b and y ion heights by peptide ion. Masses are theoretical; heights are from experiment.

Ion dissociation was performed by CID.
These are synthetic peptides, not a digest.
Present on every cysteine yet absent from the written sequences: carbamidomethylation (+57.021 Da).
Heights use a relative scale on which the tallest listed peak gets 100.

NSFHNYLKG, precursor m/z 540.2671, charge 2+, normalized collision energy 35
202.082,5 b2
204.134,17 y2
317.218,5 y3
349.151,10 b3
366.195,8 y6 2+
382.162,2 b6 2+
438.704,3 b7 2+
439.730,27 y7 2+
480.282,14 y4
483.246,20 y8 2+
486.210,15 b4
502.751,7 b8 2+
594.325,19 y5
600.253,6 b5
731.383,45 y6
763.316,19 b6
876.400,100 b7
878.452,23 y7
965.484,1 y8
1004.495,1 b8

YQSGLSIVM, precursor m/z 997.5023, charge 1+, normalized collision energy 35
292.129,9 b2
362.211,1 y3
379.161,3 b3
436.183,2 b4
449.243,2 y4
549.267,20 b5
562.327,2 y5
619.348,8 y6
636.299,17 b6
706.380,23 y7
749.383,90 b7
834.439,1 y8
848.451,100 b8

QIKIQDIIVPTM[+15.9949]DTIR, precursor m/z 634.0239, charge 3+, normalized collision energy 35
195.129,1 y3 2+
242.150,1 b2
242.168,1 b4 2+
288.203,1 y2
306.197,1 b5 2+
326.160,1 y5 2+
363.711,1 b6 2+
370.245,1 b3
376.684,1 y6 2+
389.251,2 y3
420.253,11 b7 2+
425.210,46 y7 2+
474.745,25 y8 2+
476.795,54 b8 2+
483.329,1 b4
504.278,3 y4
526.329,48 b9 2+
531.287,5 y9 2+
574.856,2 b10 2+
587.829,1 y10 2+
611.388,2 b5
625.379,10 b11 2+
645.342,1 y11 2+
651.313,2 y5
698.897,1 b12 2+
709.371,1 y12 2+
726.414,2 b6
752.361,3 y6
756.411,1 b13 2+
806.934,1 b14 2+
829.961,1 y14 2+
839.499,10 b7
849.413,100 y7
863.476,3 b15 2+
886.503,1 y15 2+
948.482,15 y8
952.583,17 b8
1051.651,19 b9
1061.566,3 y9
1148.704,1 b10
1174.650,1 y10

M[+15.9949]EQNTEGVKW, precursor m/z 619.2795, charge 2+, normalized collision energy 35
205.097,8 y1
277.085,8 b2
333.192,100 y2
360.190,1 y6 2+
405.144,11 b3
417.211,1 y7 2+
432.261,5 y3
481.241,2 y8 2+
489.282,29 y4
517.235,5 b9 2+
519.187,9 b4
545.762,1 y9 2+
620.234,1 b5
719.372,13 y6
749.277,11 b6
806.299,5 b7
833.415,21 y7
905.367,62 b8
961.474,20 y8
1033.462,15 b9
1090.516,2 y9

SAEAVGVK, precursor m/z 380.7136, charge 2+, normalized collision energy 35
147.113,5 y1
159.076,33 b2
237.158,1 y5 2+
246.181,2 y2
288.119,8 b3
301.679,2 y6 2+
303.203,13 y3
337.198,3 y7 2+
359.156,6 b4
402.271,7 y4
458.225,6 b5
473.308,24 y5
515.246,2 b6
602.351,100 y6
614.314,5 b7
673.388,2 y7

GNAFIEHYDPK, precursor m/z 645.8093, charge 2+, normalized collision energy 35
243.109,8 b3
244.166,37 y2
330.161,1 y5 2+
359.193,3 y3
385.185,5 b7 2+
390.177,7 b4
394.682,1 y6 2+
451.224,2 y7 2+
503.261,6 b5
522.256,12 y4
524.230,1 b9 2+
524.759,21 y8 2+
560.277,19 y9 2+
572.757,2 b10 2+
617.299,9 y10 2+
632.304,4 b6
659.315,16 y5
769.363,13 b7
788.357,45 y6
901.441,42 y7
932.426,7 b8
1047.453,100 b9
1048.510,49 y8
1119.547,4 y9
1144.506,2 b10

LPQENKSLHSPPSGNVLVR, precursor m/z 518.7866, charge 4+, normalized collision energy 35
175.119,2 y1
194.139,2 y3 2+
211.144,1 b2
243.674,4 y4 2+
274.187,29 y2
300.695,3 y5 2+
329.206,1 y6 2+
339.203,1 b3
349.858,1 b9 3+
355.695,1 b6 2+
372.722,1 y7 2+
378.868,1 b10 3+
387.271,96 y3
388.216,22 y11 3+
399.211,1 b7 2+
411.219,1 b11 3+
421.248,1 y8 2+
443.570,2 b12 3+
468.245,1 b4
469.775,2 y9 2+
472.581,5 b13 3+
486.340,19 y4
491.588,4 b14 3+
497.619,1 y14 3+
535.634,1 y15 3+
567.799,3 b10 2+
582.288,1 b5
600.383,18 y5
616.325,3 b11 2+
621.334,1 y17 3+
633.343,2 b18 3+
638.362,1 y12 2+
653.685,3 y18 3+
657.404,1 y6
664.852,1 b12 2+
681.878,1 y13 2+
708.367,7 b13 2+
710.383,1 b6
736.878,15 b14 2+
744.436,1 y7
793.900,100 b15 2+
797.415,1 b7
802.947,1 y15 2+
841.489,1 y8
843.434,17 b16 2+
899.976,1 b17 2+
910.499,1 b8
931.498,1 y17 2+
938.542,1 y9
949.510,1 b18 2+
1025.574,1 y10
1047.558,1 b9
1134.590,1 b10

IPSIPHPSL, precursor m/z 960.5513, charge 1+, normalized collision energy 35
298.176,1 b3
316.187,23 y3
411.260,2 b4
453.246,5 y4
508.313,1 b5
550.298,100 y5
645.372,43 b6
663.382,14 y6
742.425,3 b7
750.414,19 y7
829.457,19 b8
847.467,21 y8

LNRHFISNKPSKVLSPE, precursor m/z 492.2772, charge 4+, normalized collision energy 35
148.060,5 y1
228.134,4 b2
245.113,100 y2
261.151,17 b4 2+
261.154,17 b6 3+
290.164,1 b7 3+
328.179,34 b8 3+
332.145,13 y3
334.685,47 b5 2+
366.877,1 y10 3+
370.877,3 b9 3+
380.216,4 y7 2+
384.235,7 b3
391.227,65 b6 2+
403.228,10 b10 3+
428.742,45 y8 2+
432.239,8 b11 3+
433.582,17 y12 3+
434.743,26 b7 2+
445.229,6 y4
474.937,20 b12 3+
491.764,1 b8 2+
492.790,1 y9 2+
507.960,10 b13 3+
521.294,48 b4
544.298,3 y5
545.654,49 b14 3+
555.812,56 b9 2+
574.665,99 b15 3+
580.325,12 y15 3+
593.327,64 y11 2+
604.338,5 b10 2+
607.016,30 b16 3+
618.339,25 y16 3+
647.854,6 b11 2+
649.869,43 y12 2+
668.363,19 b5
672.393,4 y6
723.404,19 y13 2+
759.425,3 y7
761.436,9 b13 2+
781.447,10 b6
791.933,1 y14 2+
817.978,2 b14 2+
856.477,14 y8
861.494,1 b15 2+
868.479,2 b7
982.522,3 b8
984.572,1 y9
1110.617,1 b9
1185.647,1 y11
1207.669,1 b10
1298.731,1 y12

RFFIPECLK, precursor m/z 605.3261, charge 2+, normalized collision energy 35
260.197,8 y2
275.139,1 y4 2+
304.177,1 b2
331.195,3 b5 2+
380.207,1 y6 2+
395.716,3 b6 2+
420.228,31 y3
451.245,9 b3
453.741,1 y7 2+
475.731,5 b7 2+
527.276,1 y8 2+
532.273,2 b8 2+
549.270,5 y4
564.329,100 b4
646.323,61 y5
661.382,3 b5
759.407,5 y6
790.425,58 b6
906.475,5 y7
950.455,42 b7
1053.544,11 y8
1063.539,45 b8